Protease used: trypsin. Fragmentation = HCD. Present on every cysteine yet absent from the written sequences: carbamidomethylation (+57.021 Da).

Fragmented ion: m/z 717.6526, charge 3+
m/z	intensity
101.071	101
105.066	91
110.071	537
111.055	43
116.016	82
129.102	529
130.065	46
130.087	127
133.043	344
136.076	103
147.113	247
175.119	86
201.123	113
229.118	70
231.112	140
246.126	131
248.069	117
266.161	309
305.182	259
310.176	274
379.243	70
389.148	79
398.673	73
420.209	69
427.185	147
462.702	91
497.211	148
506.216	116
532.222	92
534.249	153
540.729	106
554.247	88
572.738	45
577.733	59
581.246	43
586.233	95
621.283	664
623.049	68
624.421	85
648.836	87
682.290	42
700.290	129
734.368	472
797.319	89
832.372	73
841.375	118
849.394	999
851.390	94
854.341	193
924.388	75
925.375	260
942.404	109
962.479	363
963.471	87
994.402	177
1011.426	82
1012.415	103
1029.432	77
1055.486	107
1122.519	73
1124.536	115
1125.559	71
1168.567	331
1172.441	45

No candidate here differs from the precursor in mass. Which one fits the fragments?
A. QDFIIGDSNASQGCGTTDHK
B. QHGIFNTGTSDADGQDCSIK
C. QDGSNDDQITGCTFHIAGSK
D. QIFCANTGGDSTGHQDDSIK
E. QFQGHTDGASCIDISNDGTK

Option E: QFQGHTDGASCIDISNDGTK. Matching the b and y ions to the spectrum gives 2 for A, 2 for B, 1 for C, 1 for D and 11 for E.

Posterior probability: 99%
Interpreted peaks: 147.113 y1; 305.182 y3; 420.209 y4; 534.249 y5; 621.283 y6; 734.368 y7; 849.394 y8; 962.479 y9; 1122.519 y10; 942.404 b9; 1029.432 b10; 129.102 y1-H2O; 130.087 y1-NH3; 832.372 y8-NH3; 581.246 b5-NH3; 682.290 b6-NH3; 797.319 b7-NH3; 398.673 b7-H2O(2+); 854.341 b8-NH3; 427.185 b8-H2O(2+); 924.388 b9-H2O; 925.375 b9-NH3; 462.702 b9-H2O(2+); 1011.426 b10-H2O; 1012.415 b10-NH3; 506.216 b10-H2O(2+); 1172.441 b11-NH3; 586.233 b11-H2O(2+); 700.290 b13-H2O(2+); 994.402 b19-NH3(2+); 101.071 a1; 201.123 int. IS; 229.118 int. ID; 248.069 int. SC; 389.148 int. CID; 110.071 immonium H; 133.043 immonium C(cam)